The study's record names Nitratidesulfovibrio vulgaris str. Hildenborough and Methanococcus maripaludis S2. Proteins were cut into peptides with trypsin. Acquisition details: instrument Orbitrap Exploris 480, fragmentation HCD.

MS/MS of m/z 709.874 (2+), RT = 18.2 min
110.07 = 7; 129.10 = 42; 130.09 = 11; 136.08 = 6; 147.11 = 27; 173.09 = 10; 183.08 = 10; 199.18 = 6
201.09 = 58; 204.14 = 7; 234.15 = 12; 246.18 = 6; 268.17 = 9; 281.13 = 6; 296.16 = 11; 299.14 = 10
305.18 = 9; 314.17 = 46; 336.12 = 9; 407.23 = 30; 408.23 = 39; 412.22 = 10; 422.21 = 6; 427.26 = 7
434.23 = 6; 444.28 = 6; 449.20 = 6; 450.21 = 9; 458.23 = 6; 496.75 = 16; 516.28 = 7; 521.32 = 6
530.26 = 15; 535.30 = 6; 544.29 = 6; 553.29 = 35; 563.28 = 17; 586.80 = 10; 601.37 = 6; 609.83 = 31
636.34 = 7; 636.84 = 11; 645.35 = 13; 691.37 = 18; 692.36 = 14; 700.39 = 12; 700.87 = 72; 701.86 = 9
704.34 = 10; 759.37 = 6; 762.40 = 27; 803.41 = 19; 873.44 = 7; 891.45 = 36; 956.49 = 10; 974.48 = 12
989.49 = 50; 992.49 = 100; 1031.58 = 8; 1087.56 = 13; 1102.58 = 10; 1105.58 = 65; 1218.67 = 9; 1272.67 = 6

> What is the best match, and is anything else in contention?
EAILTEAKEEASK, 99%

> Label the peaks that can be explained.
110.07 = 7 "unassigned"; 129.10 = 42 "y1-H2O"; 130.09 = 11 "y1-NH3"; 136.08 = 6 "unassigned"; 147.11 = 27 "y1"; 173.09 = 10 "a2"; 183.08 = 10 "b2-H2O"; 199.18 = 6 "unassigned"
201.09 = 58 "b2"; 204.14 = 7 "unassigned"; 234.15 = 12 "y2"; 246.18 = 6 "unassigned"; 268.17 = 9 "unassigned"; 281.13 = 6 "unassigned"; 296.16 = 11 "b3-H2O"; 299.14 = 10 "unassigned"
305.18 = 9 "y3"; 314.17 = 46 "b3"; 336.12 = 9 "unassigned"; 407.23 = 30 "unassigned"; 408.23 = 39 "unassigned"; 412.22 = 10 "unassigned"; 422.21 = 6 "unassigned"; 427.26 = 7 "b4"
434.23 = 6 "y4"; 444.28 = 6 "unassigned"; 449.20 = 6 "unassigned"; 450.21 = 9 "unassigned"; 458.23 = 6 "int. EAKE"; 496.75 = 16 "y9²⁺"; 516.28 = 7 "unassigned"; 521.32 = 6 "unassigned"
530.26 = 15 "unassigned"; 535.30 = 6 "unassigned"; 544.29 = 6 "y10-H2O²⁺"; 553.29 = 35 "y10²⁺"; 563.28 = 17 "y5"; 586.80 = 10 "unassigned"; 601.37 = 6 "unassigned"; 609.83 = 31 "y11²⁺"
636.34 = 7 "y12-H2O²⁺"; 636.84 = 11 "y12-NH3²⁺"; 645.35 = 13 "y12²⁺"; 691.37 = 18 "y6"; 692.36 = 14 "unassigned"; 700.39 = 12 "unassigned"; 700.87 = 72 "prec-H2O²⁺"; 701.86 = 9 "unassigned"
704.34 = 10 "unassigned"; 759.37 = 6 "unassigned"; 762.40 = 27 "y7"; 803.41 = 19 "unassigned"; 873.44 = 7 "y8-H2O"; 891.45 = 36 "y8"; 956.49 = 10 "unassigned"; 974.48 = 12 "y9-H2O"
989.49 = 50 "unassigned"; 992.49 = 100 "y9"; 1031.58 = 8 "unassigned"; 1087.56 = 13 "y10-H2O"; 1102.58 = 10 "unassigned"; 1105.58 = 65 "y10"; 1218.67 = 9 "y11"; 1272.67 = 6 "y12-NH3"

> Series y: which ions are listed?
y1, y2, y3, y4, y5, y6, y7, y8, y9, y10, y11 and y12.

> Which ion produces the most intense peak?
You are looking at y9 at m/z 992.49, which corresponds to the last 9 residues (TEAKEEASK), charge 1+.

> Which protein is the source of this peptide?
A-type ATP synthase subunit E (atpE, Q6LYF0, Methanococcus maripaludis), residues 30 to 42.

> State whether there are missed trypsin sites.
The peptide has 1, after K8.